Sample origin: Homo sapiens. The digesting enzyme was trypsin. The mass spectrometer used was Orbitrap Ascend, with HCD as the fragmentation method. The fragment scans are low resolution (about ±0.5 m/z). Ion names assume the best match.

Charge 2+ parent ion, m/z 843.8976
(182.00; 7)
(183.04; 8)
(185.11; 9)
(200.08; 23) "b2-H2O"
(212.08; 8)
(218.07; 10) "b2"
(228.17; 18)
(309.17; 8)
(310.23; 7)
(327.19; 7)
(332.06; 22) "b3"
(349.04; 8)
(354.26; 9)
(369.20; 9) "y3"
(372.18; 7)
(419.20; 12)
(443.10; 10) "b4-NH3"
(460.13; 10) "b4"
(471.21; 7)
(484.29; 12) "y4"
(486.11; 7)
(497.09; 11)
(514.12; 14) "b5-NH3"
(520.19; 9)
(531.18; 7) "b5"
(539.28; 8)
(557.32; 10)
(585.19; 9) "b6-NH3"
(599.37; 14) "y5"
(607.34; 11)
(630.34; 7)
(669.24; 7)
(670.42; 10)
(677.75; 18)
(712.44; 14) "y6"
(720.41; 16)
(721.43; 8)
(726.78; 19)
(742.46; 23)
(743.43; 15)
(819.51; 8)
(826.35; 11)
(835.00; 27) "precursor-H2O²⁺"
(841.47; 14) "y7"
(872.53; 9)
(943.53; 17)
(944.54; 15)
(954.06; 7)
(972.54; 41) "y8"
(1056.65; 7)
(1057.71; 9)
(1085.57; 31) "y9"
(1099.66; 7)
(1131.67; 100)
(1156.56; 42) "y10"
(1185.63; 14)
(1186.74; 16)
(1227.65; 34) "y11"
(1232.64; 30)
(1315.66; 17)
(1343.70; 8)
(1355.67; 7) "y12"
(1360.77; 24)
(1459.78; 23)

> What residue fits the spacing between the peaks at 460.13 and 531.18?
It works out to 71.05, which fits alanine (A) (residue mass 71.04).

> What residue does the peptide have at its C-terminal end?
K, lysine.

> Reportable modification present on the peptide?
Yes. Modification(s): carbamidomethylation on C1 and a heavy SILAC label on K15.

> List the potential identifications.
#1 C(cam)GNQAAIMELDDTLK(+8) (0.99)

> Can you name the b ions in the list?
b2, b3, b4 and b5.

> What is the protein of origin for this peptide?
Serine/threonine-protein phosphatase 2A catalytic subunit alpha isoform (PPP2CA, P67775), residues 269 to 283; number of other genes with the same peptide: 1.

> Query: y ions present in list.
y3, y4, y5, y6, y7, y8, y9, y10, y11 and y12.